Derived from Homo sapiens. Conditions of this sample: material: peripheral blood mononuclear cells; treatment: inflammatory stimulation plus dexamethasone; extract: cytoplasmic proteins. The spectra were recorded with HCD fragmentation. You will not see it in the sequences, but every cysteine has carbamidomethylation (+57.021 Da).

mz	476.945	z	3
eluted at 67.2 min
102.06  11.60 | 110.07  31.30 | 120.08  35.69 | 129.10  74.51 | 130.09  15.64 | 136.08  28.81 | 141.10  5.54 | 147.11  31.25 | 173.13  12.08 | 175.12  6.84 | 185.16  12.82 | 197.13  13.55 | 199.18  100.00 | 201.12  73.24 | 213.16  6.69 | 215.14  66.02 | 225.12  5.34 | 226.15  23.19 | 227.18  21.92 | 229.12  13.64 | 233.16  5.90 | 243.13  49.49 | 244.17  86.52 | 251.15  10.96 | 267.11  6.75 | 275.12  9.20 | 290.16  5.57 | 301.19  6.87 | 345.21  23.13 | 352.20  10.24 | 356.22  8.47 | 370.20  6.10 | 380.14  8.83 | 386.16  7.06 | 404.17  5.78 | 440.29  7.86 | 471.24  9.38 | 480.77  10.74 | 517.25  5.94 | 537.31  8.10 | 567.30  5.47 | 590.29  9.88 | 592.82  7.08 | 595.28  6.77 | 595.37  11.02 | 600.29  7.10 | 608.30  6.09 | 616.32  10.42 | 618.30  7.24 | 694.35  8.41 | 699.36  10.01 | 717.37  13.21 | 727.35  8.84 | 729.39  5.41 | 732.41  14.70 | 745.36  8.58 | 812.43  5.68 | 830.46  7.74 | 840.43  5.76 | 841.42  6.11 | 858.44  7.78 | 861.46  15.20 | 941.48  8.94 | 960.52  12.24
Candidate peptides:
#1 LLELVEHHLTPK: 99%
Mods: none | Formula: C66H109N17O18 | Calculated monoisotopic mass: 1427.8136 Da | Source protein: Tumor necrosis factor alpha-induced protein 8-like protein 2 (TNFAIP8L2, Q6P589) | Species: Homo sapiens | Order not fixed by the main ion series: H7-L9
Fragment assignments:
| m/z | ion |
|---|---|
| 199.18 | a2 |
| 244.17 | y2 |
| 129.10 | y1-H2O |
| 110.07 | H immonium |
| 147.11 | y1 |
| 226.15 | y2-H2O |
| 345.21 | y3 |
| 227.18 | b2 |
| 130.09 | y1-NH3 |
| 861.46 | y7 |
| 732.41 | y6 |
| 960.52 | y8 |
| 102.06 | E immonium |
| 480.77 | y8++ |
| 352.20 | int. HLT |
| 471.24 | int. ELVE |
| 356.22 | b3 |
| 537.31 | y9++ |
| 440.29 | y4-H2O |
| 592.82 | y10-H2O++ |
| 386.16 | int. EHH-H2O |
| 517.25 | int. EHHL |
| 404.17 | int. EHH |